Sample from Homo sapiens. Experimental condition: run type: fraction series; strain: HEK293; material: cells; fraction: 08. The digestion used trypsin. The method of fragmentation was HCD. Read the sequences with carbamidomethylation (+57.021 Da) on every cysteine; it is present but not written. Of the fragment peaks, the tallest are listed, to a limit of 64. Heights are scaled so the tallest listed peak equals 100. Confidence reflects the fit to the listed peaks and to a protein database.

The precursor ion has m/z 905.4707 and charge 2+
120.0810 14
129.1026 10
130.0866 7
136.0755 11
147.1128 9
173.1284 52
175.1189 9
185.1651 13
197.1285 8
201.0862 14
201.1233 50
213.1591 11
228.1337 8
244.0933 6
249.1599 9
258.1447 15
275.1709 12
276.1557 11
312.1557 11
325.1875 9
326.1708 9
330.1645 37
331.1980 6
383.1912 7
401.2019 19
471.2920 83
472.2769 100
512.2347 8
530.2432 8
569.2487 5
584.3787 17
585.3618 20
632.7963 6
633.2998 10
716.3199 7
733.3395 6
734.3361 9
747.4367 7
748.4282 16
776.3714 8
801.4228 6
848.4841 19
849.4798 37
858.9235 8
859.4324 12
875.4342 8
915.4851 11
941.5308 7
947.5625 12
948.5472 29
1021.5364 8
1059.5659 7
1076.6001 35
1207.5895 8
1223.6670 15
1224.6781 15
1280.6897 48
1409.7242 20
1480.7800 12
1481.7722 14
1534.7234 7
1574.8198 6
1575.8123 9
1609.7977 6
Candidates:
  SLEAEGFQVTYLPVQ(+0.98)K | 95%
Mods: deamidation on Q15 | Calculated mass: 1808.9196 Da | Error: +4.0 ppm | Protein: Cysteine desulfurase (NFS1, Q9Y697) | Protein's organism: Homo sapiens | Neutral mass: 1808.927 Da | Order not fixed by the main ion series: S1-L2, P13-V14
Fragment matches: y1 = 147.1128, y2 = 276.1557, y4 = 472.2769, y5 = 585.3618, y6 = 748.4282, y7 = 849.4798, y8 = 948.5472, y9 = 1076.6001, y10 = 1223.6670, y11 = 1280.6897, y12 = 1409.7242, y13 = 1480.7800, y14 = 1609.7977, b2 = 201.1233, b3 = 330.1645, b4 = 401.2019, b5 = 530.2432, b7 = 734.3361, y1-H2O = 129.1026, y1-NH3 = 130.0866, y2-H2O = 258.1447, y9-NH3 = 1059.5659, b3-H2O = 312.1557, b4-H2O = 383.1912, b5-H2O = 512.2347, b6-H2O = 569.2487, b7-H2O = 716.3199, a2 = 173.1284, int. PV = 197.1285, int. EA = 201.0862, int. QV = 228.1337, int. PVQ(+0.98) = 326.1708, imm(F) = 120.0810, imm(Y) = 136.0755, y10+i = 1224.6781, y13+i = 1481.7722